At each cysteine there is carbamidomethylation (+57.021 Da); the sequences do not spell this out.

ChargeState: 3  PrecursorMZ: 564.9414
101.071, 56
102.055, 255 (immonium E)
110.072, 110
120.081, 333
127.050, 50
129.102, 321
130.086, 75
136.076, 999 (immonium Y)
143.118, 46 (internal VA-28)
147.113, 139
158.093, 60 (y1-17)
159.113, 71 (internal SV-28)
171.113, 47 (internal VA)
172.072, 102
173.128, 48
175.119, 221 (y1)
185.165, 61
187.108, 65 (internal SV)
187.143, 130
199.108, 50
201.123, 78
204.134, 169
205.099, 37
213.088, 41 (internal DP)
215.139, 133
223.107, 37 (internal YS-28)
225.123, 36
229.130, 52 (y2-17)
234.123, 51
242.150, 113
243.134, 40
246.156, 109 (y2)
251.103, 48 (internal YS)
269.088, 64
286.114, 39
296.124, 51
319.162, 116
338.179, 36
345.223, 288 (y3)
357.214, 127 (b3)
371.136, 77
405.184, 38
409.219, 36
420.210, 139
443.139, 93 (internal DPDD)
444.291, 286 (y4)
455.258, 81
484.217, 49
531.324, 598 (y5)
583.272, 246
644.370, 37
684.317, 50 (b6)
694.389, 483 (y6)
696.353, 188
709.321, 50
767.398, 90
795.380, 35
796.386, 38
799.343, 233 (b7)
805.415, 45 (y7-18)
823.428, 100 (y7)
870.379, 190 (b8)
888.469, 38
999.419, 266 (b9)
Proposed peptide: KLDPDDDAEYSVVAR
Assignment confidence: secure, 99%
Modifications: none | Intensity explained: 57% | Taxon: Danio rerio | Neutral mass: 1691.802 Da | Order not shown by the fragments: K1-D3, P4-D6

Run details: In terms of species, the sample is from Danio rerio. Experimental condition: material: larval heads. enzyme=trypsin. Measurements were performed with Q Exactive as the instrument. Fragment m/z values are singly charged equivalents where a charge could be assigned, and as recorded otherwise.